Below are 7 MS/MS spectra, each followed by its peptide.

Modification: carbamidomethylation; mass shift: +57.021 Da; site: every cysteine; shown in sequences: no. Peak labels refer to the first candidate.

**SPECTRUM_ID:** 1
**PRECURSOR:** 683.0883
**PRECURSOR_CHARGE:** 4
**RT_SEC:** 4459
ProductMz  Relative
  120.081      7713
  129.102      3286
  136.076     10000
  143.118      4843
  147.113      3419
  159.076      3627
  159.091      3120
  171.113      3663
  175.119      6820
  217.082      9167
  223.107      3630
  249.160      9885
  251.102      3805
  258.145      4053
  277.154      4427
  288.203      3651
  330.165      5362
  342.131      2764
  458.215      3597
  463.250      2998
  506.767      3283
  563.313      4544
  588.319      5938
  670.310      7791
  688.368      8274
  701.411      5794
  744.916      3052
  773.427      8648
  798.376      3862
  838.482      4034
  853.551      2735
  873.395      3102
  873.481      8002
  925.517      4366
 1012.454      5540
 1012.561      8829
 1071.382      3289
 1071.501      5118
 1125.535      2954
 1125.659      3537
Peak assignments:
y1	175.119
y5	588.319
y6	701.411
y8^2	463.250
y9^2	506.767
y10^2	563.313
y12^2	688.368
b3	458.215
b5	670.310
b19^2	1071.501
int. GLS	258.145
imm(Y)	136.076
imm(W)	159.091
Top hit: WRDPDQTDGLGLSYLSSHIANVER
Match probability: 90%
Alternatives: -

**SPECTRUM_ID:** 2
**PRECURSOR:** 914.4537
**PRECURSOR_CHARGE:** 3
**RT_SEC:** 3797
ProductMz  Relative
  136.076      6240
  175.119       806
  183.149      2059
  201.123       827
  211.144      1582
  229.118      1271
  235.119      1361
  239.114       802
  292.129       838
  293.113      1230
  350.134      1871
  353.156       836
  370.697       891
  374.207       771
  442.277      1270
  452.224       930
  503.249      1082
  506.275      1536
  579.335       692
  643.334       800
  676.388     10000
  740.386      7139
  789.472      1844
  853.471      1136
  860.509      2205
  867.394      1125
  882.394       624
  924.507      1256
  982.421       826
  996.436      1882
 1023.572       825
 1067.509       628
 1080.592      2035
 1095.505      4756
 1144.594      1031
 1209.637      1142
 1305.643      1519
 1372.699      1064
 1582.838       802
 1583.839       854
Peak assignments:
y1	175.119
y4	506.275
y5	643.334
y6	740.386
y6^2	370.697
y7	853.471
y8	924.507
y10	1144.594
b2	229.118
b9	882.394
b10	996.436
b11	1095.505
b13	1305.643
y4-CH4SO	442.277
y5-CH4SO	579.335
y6-CH4SO	676.388
y7-CH4SO	789.472
y8-CH4SO	860.509
y9-CH4SO	1023.572
y10-CH4SO	1080.592
y11-CH4SO	1209.637
y12-CH4SO	1372.699
y14-CH4SO	1582.838
a2	201.123
a11	1067.509
int. PI-CO	183.149
int. PI	211.144
int. PH	235.119
int. TH	239.114
int. GYA	292.129
int. YE	293.113
int. YEG	350.134
int. THN	353.156
int. PIY	374.207
int. VTHN	452.224
int. PIYE	503.249
imm(Y)	136.076
y14-CH4SO M+1	1583.839
Top hit: LDSGDGVTHNVPIYEGYALPHAIM[Oxidation]R
Match probability: 99%
Alternatives: -

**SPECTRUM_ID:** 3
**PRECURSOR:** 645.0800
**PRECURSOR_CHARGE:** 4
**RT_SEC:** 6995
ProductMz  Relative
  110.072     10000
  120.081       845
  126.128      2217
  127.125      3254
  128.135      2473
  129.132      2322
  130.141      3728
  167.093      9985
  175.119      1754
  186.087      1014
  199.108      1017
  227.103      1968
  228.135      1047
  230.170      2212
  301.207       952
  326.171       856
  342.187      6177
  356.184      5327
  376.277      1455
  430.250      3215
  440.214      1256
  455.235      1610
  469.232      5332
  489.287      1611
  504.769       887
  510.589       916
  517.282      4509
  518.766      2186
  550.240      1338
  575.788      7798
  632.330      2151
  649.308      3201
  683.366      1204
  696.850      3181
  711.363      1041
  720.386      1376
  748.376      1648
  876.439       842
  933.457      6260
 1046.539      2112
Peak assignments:
y1	175.119
y4	550.240
y5	649.308
y6	748.376
y7	876.439
y8	933.457
y9	1046.539
int. PEV	326.171
imm(H)	110.072
Top hit: CRAKSHPEVSIEHLGQVVQCSR
Match probability: 90%
Alternatives: -

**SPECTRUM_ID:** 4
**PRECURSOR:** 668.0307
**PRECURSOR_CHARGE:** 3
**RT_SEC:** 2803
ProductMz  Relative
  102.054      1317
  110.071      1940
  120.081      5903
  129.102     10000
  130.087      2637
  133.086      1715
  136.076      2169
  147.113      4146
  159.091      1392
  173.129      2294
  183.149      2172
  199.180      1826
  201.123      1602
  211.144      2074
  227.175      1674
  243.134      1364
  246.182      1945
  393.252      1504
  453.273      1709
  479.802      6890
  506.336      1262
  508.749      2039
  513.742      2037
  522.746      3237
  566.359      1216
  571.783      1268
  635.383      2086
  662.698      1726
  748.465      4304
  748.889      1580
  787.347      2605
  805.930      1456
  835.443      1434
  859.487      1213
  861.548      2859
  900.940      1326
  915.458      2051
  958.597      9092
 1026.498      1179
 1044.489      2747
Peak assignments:
y1	147.113
y2	246.182
y3	393.252
y4	506.336
y5	635.383
y6	748.465
y7	861.548
y8	958.597
y8^2	479.802
b7	787.347
b8	915.458
b9	1044.489
b9^2	522.746
b13^2	748.889
y1-H2O	129.102
y1-NH3	130.087
b9-H2O^2	513.742
int. PL-CO	183.149
int. LI-CO	199.180
int. PL	211.144
int. LI	227.175
int. IE	243.134
int. EPLI	453.273
int. PLIEL	566.359
imm(E)	102.054
imm(F)	120.081
Top hit: N[Deamidated]GLKEEDKEPLIELFVK
Match probability: 99%
Alternatives: -

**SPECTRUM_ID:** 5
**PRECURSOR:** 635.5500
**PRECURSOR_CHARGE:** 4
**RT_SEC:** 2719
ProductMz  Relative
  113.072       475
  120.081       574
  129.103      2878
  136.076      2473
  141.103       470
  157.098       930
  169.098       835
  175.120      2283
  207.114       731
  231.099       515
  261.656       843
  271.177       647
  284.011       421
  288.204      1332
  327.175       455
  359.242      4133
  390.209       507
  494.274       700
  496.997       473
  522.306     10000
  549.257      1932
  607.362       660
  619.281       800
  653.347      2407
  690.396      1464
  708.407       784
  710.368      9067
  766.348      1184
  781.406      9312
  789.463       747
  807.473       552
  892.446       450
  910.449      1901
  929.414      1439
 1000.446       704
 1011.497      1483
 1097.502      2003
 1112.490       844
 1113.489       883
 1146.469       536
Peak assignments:
y1	175.120
y2	288.204
y3	359.242
y4	522.306
y4^2	261.656
y5	653.347
y5^2	327.175
y6	710.368
y7	781.406
y8	910.449
y9	1011.497
y2-NH3	271.177
y8-H2O	892.446
b20-H2O^2	1000.446
int. GV-CO	129.103
int. GV	157.098
int. TE	231.099
imm(Y)	136.076
Top hit: [Acetyl]-ELMPGASGAEVKGVCTEAGMYALR
Match probability: 90%
Alternatives: -

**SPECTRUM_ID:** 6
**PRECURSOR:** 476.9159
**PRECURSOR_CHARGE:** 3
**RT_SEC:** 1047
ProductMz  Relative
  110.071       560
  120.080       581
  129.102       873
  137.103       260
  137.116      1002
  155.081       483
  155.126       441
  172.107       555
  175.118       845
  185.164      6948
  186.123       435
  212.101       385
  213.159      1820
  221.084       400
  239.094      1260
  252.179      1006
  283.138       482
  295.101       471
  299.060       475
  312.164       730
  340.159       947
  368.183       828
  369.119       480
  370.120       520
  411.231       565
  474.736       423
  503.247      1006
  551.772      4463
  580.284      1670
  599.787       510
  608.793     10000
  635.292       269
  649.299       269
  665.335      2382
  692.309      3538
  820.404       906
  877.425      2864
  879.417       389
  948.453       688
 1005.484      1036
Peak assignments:
y1	175.118
y5	635.292
y6	692.309
y7	820.404
y8	877.425
y9^2	474.736
y10	1005.484
y10^2	503.247
y11^2	551.772
y12^2	580.284
y13^2	608.793
y14^2	665.335
b2	213.159
y13-H2O^2	599.787
a2	185.164
int. GP	155.081
int. GK	186.123
int. GGP	212.101
int. GPGA	283.138
int. PGAGK	411.231
Top hit: VLGGPGAGKGTQCAR
Match probability: 99%
Alternatives: -

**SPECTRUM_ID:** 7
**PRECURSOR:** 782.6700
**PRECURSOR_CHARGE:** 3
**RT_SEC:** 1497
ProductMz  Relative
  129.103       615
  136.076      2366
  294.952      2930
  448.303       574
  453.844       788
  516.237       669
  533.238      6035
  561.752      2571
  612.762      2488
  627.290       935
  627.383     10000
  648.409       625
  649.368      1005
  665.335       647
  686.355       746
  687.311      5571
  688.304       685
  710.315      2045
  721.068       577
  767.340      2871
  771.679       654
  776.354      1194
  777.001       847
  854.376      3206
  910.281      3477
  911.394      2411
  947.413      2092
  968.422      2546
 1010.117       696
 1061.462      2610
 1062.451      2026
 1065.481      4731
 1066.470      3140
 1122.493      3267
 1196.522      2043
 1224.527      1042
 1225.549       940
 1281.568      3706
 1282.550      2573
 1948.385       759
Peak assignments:
y8	710.315
y9	767.340
y10	854.376
y11	911.394
y12	968.422
y13	1065.481
y13^2	533.238
y14	1122.493
y14^2	561.752
b5	516.237
b7	776.354
b10	947.413
b11	1061.462
b12	1224.527
b12^2	612.762
b13	1281.568
a12	1196.522
p-NH3^3	777.001
imm(Y)	136.076
Top hit: RNMGGPYGGGNYGPGGSGGSGGYGGR
Match probability: 90%
Alternatives: -

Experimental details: The origin of the sample is Homo sapiens. Method used for fragmentation: HCD.